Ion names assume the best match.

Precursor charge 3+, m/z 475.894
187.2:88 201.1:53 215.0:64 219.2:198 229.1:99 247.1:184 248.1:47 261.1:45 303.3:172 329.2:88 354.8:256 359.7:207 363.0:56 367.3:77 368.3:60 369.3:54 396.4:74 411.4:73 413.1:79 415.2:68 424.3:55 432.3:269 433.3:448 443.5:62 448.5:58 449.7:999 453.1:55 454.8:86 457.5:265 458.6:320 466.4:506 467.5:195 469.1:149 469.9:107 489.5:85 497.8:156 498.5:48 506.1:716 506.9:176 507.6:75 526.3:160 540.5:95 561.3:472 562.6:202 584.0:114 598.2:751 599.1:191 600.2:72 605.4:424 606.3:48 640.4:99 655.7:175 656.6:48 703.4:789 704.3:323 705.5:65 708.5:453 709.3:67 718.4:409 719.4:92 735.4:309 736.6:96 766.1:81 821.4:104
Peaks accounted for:
| m/z | ion |
|---|---|
| 432.3 | y4 |
| 561.3 | y5 |
| 708.5 | y6 |
| 354.8 | y6^2+ |
| 821.4 | y7 |
| 411.4 | y7^2+ |
| 329.2 | b3 |
| 605.4 | b5 |
| 303.3 | b5^2+ |
| 718.4 | b6 |
| 359.7 | b6^2+ |
| 433.3 | b7^2+ |
| 497.8 | b8^2+ |
| 526.3 | b9^2+ |
| 584.0 | b10^2+ |
| 640.4 | b11^2+ |
| 540.5 | y9-H2O^2+ |
| 424.3 | b7-H2O^2+ |
| 606.3 | b5 iso1 |
| 709.3 | y6 iso1 |
| 719.4 | b6 iso1 |
Best hit: RGDEM(ox)IFEGDLK 99%
PTMs: oxidation on M5
Monoisotopic mass: 1424.6606 Da
Matched intensity: 34%
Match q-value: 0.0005
Species: Butyrivibrio fibrisolvens
Observed mass: 1424.660 Da
Stretches of unproven order: R1-D3, E4-M5

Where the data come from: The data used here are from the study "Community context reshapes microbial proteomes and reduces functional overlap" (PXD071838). Enzyme: trypsin. These are CID spectra. Fragment masses are of low resolution, good to about 0.5 m/z.